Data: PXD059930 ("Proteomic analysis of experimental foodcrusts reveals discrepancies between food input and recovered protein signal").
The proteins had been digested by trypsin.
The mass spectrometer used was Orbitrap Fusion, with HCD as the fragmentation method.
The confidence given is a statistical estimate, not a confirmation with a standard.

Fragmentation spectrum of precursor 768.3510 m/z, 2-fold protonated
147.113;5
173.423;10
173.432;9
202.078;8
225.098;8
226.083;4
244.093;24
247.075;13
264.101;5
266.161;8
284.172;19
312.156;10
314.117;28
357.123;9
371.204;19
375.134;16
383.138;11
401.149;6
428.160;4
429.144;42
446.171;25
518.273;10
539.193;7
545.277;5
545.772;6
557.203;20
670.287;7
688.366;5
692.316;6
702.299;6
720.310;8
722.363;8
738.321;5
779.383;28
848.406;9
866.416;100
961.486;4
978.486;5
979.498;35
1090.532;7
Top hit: [-17.0265]-QAMDQISGGFFSHK 99%
Molecular formula: C68H98N18O21S
Error: -0.0 ppm
Share of listed intensity explained: 81%
Bond coverage: 10 of 13
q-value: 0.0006
From protein: Alpha-1,4 glucan phosphorylase (pygma, B5DG55)
Protein positions: 742-755
Organism: Salmo salar
Neutral mass: 1534.687 Da
Order not fixed by the main ion series: Q1-M3, G9-F10
Annotation:
y8+: 866.42
b4+: 429.14
y9+: 979.50
b3+: 314.12
y7+: 779.38
internal AMDQ: 446.17
internal DQ: 244.09
b5+: 557.20
y3+: 371.20
y2+: 284.17
internal MDQ: 375.13
internal MD: 247.08
y4+: 518.27
y8-H2O+: 848.41
internal SH: 225.10
y6+: 722.36
y2-H2O+: 266.16
y10-NH3+: 1090.53
b6+: 670.29
b5-H2O+: 539.19
a4+: 401.15
y10-NH3++: 545.77
y10-H2O++: 545.28
y1+: 147.11
y9-H2O+: 961.49